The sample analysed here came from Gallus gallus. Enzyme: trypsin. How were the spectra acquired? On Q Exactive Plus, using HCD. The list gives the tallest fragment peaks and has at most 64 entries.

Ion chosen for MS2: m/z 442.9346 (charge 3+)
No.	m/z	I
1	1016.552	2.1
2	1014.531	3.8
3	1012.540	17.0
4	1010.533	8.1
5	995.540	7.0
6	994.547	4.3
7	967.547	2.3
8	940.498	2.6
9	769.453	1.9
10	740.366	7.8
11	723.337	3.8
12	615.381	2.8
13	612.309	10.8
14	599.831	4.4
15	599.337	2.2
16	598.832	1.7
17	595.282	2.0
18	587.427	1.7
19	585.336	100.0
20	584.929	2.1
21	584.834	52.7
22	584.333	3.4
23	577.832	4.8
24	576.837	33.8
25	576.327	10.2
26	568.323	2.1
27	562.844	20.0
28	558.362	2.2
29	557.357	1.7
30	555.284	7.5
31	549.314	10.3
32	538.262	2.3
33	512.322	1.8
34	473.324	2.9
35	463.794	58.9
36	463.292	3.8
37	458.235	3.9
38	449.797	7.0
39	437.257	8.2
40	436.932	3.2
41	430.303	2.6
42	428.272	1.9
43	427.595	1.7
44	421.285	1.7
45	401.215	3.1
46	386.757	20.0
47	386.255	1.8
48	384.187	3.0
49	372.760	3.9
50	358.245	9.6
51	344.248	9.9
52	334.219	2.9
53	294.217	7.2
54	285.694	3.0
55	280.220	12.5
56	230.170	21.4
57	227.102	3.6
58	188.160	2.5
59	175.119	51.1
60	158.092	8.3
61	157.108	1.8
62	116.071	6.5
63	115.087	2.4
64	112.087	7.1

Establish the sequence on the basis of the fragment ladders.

The precursor m/z of 442.9346 at charge 3+ translates to a neutral mass of 1325.782 Da.

y series, C-terminal end first, starting from the mass of water plus a proton (19.018):
y1 175.119: +156.101 = R
y3 401.215: +226.096 = possibly E + P
y4 458.235: +57.020 = G
y5 555.284: +97.049 = P
y6 612.309: +57.025 = G
y7 740.366: +128.057 = Q
From the end of the y ladder to the whole peptide (MH+): 586.42 = K(+229.16) with the terminal +229.16

So far the sequence reads [TMT6plex]-K[TMT6plex]QGPG<gap 226.096>R, with masses in place of the unread parts.

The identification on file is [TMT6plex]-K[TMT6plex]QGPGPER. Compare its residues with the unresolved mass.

- PE: calculated 226.095, observed 226.096
Total: 1325.782 Da calculated, 1325.782 Da from the precursor.

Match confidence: 0.99
Identified fragments: 112.087 is Imm-R-NH3 | 157.108 is y(1)-H2O | 158.092 is y(1)-NH3 | 175.119 is y(1) | 227.102 is int. PE | 230.170 is whole tag | 294.217 is b(1)^2 | 358.245 is b(2)^2 | 384.187 is y(3)-NH3 | 386.757 is b(3)^2 | 401.215 is y(3) | 436.932 is precursor-H2O^3 | 437.257 is precursor-NH3^3 | 458.235 is y(4) | 463.794 is b(5)^2 | 512.322 is b(6)^2 | 538.262 is y(5)-NH3 | 555.284 is y(5) | 568.323 is b(7)-NH3^2 | 576.837 is b(7)^2 | 587.427 is b(1) | 595.282 is y(6)-NH3 | 612.309 is y(6) | 723.337 is y(7)-NH3 | 740.366 is y(7)